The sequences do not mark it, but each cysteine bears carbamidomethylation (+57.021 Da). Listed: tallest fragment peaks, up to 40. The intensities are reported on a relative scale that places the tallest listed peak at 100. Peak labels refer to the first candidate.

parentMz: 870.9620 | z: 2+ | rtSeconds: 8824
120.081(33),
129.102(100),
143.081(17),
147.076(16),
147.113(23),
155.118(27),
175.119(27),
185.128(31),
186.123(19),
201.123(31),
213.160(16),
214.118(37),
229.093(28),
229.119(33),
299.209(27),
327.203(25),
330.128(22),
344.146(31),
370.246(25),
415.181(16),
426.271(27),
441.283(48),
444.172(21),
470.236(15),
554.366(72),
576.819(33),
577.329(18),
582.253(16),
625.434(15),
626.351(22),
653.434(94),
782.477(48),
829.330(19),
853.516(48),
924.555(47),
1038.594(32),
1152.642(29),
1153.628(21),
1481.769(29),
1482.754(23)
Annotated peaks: 147.076 [y2]; 299.209 [b3]; 370.246 [b4]; 441.283 [b5]; 554.366 [b6]; 653.434 [b7]; 782.477 [b8]; 853.516 [b9]; 924.555 [b10]; 1038.594 [b11]; 1152.642 [b12]; 576.819 [b12(2+)]; 626.351 [b13(2+)]; 1481.769 [b15]; 143.081 [int AA]; 185.128 [int AL]; 186.123 [int NV-CO]; 201.123 [int VE-CO]; 213.160 [int LV]; 214.118 [int NV]; 229.093 [int NN]; 229.119 [int VE]; 327.203 [int AAAL]; 330.128 [int VDD]; 344.146 [int DDL]; 415.181 [int DDLA]; 444.172 [int NVDD]
Possible identities:
- KVAAALVEAANNVDDLAG, 99%
Molecular formula: C74H125N21O27 | Mass error: +2.3 ppm | Intensity explained: 71% | Backbone bonds with an ion: 13 of 17 | Termini: one end was not made by the enzyme | Order not shown by the fragments: K1-A3, A17-G18

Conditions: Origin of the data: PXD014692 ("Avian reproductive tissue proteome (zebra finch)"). Source organism: Taeniopygia guttata. Recorded for this sample: run type: fraction series; extract: RIPA buffer protein extract, SDS-PAGE in-gel tryptic digest. For digestion, trypsin was used. Run on Q Exactive, fragmented with HCD.